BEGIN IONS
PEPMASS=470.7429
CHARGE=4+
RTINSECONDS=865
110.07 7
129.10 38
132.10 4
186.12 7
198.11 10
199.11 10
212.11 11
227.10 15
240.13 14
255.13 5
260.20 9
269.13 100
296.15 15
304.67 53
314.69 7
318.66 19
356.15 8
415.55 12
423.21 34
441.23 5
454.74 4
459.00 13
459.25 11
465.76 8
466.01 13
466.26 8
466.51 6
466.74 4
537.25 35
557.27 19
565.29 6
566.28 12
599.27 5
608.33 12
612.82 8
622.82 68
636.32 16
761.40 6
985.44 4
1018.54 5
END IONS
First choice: REHNVPEEKDEKEKL
How sure: almost certain, 99%
Not ruled out: nothing close
Elemental formula: C79H130N24O29; Precursor error: -0.6 ppm; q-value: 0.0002; Residues the ladder does not order: R1-H3, P6-E7, E8-K9, D10-E13
Annotated peaks: 110.07 is immonium H, 132.10 is y1, 199.11 is internal-PE-CO, 212.11 is b3²⁺, 227.10 is internal-PE, 260.20 is y2, 269.13 is b4²⁺, 314.69 is y5-H2O²⁺, 318.66 is b5²⁺, 356.15 is internal-PEE, 415.55 is y10³⁺, 423.21 is b3, 537.25 is b4, 565.29 is y9-H2O²⁺, 599.27 is internal-PEEKD, 608.33 is a5, 622.82 is y10²⁺, 636.32 is b5, 761.40 is y6, 1018.54 is y8

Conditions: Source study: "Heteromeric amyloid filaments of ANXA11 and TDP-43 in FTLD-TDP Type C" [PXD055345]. The material is from Homo sapiens. Recorded for this sample: material: prefrontal cortex, sarkosyl-insoluble filament extract; clinical group: FTLD-TDP type C; extract: sarkosyl-insoluble, chymotrypsin digest; fraction: 1. Digest: chymotrypsin. The fragmentation method was HCD, and the measurements were made on Q Exactive Plus.